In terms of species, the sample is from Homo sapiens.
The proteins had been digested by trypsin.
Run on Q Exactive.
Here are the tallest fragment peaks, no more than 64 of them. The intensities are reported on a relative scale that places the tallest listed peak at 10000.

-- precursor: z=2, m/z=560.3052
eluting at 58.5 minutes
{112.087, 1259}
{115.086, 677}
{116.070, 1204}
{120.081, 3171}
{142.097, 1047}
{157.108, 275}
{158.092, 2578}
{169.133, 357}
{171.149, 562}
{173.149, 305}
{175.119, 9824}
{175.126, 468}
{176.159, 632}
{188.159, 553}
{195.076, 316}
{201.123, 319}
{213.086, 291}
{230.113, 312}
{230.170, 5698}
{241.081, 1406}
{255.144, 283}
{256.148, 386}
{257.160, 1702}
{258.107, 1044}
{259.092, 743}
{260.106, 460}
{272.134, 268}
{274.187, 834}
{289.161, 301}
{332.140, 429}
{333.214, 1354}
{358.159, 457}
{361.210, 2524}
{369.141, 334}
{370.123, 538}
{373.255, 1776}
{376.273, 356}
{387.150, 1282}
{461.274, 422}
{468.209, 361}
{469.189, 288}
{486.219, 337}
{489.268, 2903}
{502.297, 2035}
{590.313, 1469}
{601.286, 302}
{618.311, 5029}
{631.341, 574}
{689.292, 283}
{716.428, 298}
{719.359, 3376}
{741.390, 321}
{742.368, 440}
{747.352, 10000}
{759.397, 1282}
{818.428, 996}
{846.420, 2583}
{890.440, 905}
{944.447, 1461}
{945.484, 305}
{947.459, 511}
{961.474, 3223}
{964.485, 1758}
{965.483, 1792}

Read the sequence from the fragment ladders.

A neutral mass of 1118.596 Da follows from the precursor at m/z 560.3052 with charge 2+.

The y-ion series, read from the C-terminus, with a start of 19.018 (water plus a proton):
y1 175.119: +156.101 = R
y2 274.187: +99.068 = V
y3 373.255: +99.068 = V
y4 502.297: +129.042 = E
y5 631.341: +129.044 = E
y6 759.397: +128.056 = Q
What is left from the last y ion to MH+: 360.21 = M with the terminal +229.16

Here is the b series, read from the N-terminus and starting from a proton (1.007):
b1 361.210: +360.203 = M with the terminal +229.16
b2 489.268: +128.058 = Q
b3 618.311: +129.043 = E
b4 747.352: +129.041 = E
b5 846.420: +99.068 = V
b6 945.484: +99.064 = V
Delta (MH+ - H2O - last b): 156.11 = R

Answer: the peptide is (+229.16)-MQEEVVR, with calculated mass 1118.596 Da.

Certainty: 0.99
Explained peaks:
175.12,y1
274.19,y2
373.26,y3
502.30,y4
631.34,y5
759.40,y6
361.21,b1
489.27,b2
618.31,b3
747.35,b4
846.42,b5
945.48,b6
157.11,y1-H2O
158.09,y1-NH3
257.16,y2-NH3
741.39,y6-H2O
742.37,y6-NH3
601.29,b3-NH3
333.21,a1
461.27,a2
590.31,a3
719.36,a4
818.43,a5
230.11,internal QE-CO
241.08,internal EE-H2O
258.11,internal QE
259.09,internal EE
358.16,internal EEV
369.14,internal QEE-H2O
387.15,internal QEE
486.22,internal QEEV
112.09,imm(R-NH3)
230.17,tag ion